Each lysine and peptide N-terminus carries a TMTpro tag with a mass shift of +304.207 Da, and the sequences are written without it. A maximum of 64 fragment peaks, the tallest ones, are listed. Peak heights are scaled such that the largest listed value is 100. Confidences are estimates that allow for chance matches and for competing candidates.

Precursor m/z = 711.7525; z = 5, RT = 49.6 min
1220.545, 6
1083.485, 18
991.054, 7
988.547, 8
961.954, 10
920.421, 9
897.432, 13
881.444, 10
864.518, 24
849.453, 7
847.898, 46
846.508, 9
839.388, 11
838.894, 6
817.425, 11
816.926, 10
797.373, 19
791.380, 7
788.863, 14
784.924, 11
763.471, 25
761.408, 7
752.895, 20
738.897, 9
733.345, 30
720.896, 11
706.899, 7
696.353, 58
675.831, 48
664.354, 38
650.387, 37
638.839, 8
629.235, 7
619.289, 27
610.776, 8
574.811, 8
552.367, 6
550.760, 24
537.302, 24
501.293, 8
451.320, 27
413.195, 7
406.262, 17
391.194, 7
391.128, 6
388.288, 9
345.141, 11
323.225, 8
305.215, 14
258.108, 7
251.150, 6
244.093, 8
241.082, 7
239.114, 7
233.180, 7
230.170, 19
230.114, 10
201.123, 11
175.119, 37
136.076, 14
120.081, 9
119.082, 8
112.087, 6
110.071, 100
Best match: TMLITHM(+15.99)QDLQEVTQDLHYENFRSER
P(correct): 0.99
Modifications: oxidation on M7; Chemical formula: C146[13C]7H241N41[15N]2O50S2; Monoisotopic mass: 3553.7254 Da; Precursor mass error: +0.2 ppm; Share of listed intensity explained: 80%; Cleavages seen: 20 of 25; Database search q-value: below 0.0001
Annotation:
* 110.071 = imm(H)
* 112.087 = imm(R-NH3)
* 120.081 = imm(F)
* 136.076 = imm(Y)
* 175.119 = y1
* 201.123 = VT internal
* 230.114 = TQ internal
* 239.114 = TH internal
* 244.093 = QD internal
* 251.150 = LH internal
* 258.108 = QE internal
* 305.215 = whole tag
* 345.141 = TQD internal
* 391.128 = M(+15.99)QD internal
* 391.194 = y3
* 406.262 = b1
* 413.195 = y9 3+
* 501.293 = b6 2+
* 537.302 = b2
* 550.760 = y8 2+
* 574.811 = b7 2+
* 610.776 = y9-NH3 2+
* 619.289 = y9 2+
* 638.839 = b8 2+
* 650.387 = b3
* 675.831 = y10 2+
* 696.353 = b9 2+
* 733.345 = y11 2+
* 752.895 = b10 2+
* 763.471 = b4
* 788.863 = y12-NH3 2+
* 791.380 = y6-NH3
* 797.373 = y12 2+
* 816.926 = b11 2+
* 817.425 = b11 2+ isotope
* 838.894 = y13-H2O 2+
* 839.388 = y13-NH3 2+
* 846.508 = b5-H2O
* 847.898 = y13 2+
* 864.518 = b5
* 881.444 = b12 2+
* 897.432 = y14 2+
* 920.421 = y7-NH3
* 961.954 = y15 2+
* 1083.485 = y8-NH3
* 1220.545 = y9-NH3

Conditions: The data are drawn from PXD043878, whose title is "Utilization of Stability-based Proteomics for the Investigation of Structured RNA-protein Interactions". Sample origin: Homo sapiens. Sample details: strain: LNCaP; material: nuclear lysate. Proteins were subjected to digestion with trypsin. Spectra were acquired by HCD fragmentation; the instrument was Orbitrap Exploris 480.